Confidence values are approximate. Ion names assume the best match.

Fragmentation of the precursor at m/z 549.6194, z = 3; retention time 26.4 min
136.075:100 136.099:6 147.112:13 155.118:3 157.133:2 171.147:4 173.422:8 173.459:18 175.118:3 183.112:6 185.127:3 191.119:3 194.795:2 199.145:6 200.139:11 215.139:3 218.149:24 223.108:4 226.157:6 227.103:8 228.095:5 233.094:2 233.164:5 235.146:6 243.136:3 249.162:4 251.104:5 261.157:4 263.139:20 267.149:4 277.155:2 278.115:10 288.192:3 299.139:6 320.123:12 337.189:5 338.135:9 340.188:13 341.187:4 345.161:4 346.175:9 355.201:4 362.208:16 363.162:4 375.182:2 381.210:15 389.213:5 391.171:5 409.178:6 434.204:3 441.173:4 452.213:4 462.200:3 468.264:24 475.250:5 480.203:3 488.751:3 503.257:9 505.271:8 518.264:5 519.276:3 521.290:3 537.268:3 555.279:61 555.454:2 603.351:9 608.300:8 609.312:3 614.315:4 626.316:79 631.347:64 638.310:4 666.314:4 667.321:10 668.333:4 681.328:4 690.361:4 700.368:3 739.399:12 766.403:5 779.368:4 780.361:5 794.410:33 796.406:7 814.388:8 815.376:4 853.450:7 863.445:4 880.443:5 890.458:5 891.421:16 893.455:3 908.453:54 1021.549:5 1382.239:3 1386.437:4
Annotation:
147.112  y1 +K
218.149  y2 +A
381.210  y3 +Y
555.279  y5 +SS
626.316  y6 +A
739.399  y7 +I
853.450  y8 +N
226.157  b2 +KP
355.201  b3 +E
631.347  b5 +IY
794.410  b6 +Y
908.453  b7 +N
1021.549  b8 +I
200.139  y2-H2O
537.268  y5-H2O
608.300  y6-H2O
638.310  y11-NH3 2+
337.189  b3-H2O
614.315  b5-NH3
890.458  b7-H2O
891.421  b7-NH3
603.351  a5
157.133  internal IA-CO
185.127  internal IA
215.139  internal EI-CO
223.108  internal SY-CO
227.103  internal PE
233.094  internal SY-H2O
243.136  internal EI
249.162  internal IY-CO
251.104  internal SY
277.155  internal IY
278.115  internal YN
320.123  internal SSY-H2O
338.135  internal SSY
340.188  internal PEI
666.314  internal PEIYY
780.361  internal PEIYYN
136.075  imm. Y
Best match: KPEIYYNIASSYAK (99%)
Chemical formula: C77H115N17O23
Calculated mass: 1645.8352 Da
Share of listed intensity explained: 66%
Bonds covered: 10 of 13
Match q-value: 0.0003
Source protein: Lipoprotein (HMPREF0397_1166, D5RD81)
Taxon: Fusobacterium nucleatum

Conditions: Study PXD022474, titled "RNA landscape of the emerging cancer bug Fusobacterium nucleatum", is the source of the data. This one is from Fusobacterium nucleatum subsp. nucleatum ATCC 23726. Sample details: strain: ATCC 23726. Digest: trypsin. The spectra come from Orbitrap Fusion, and fragmentation was by HCD.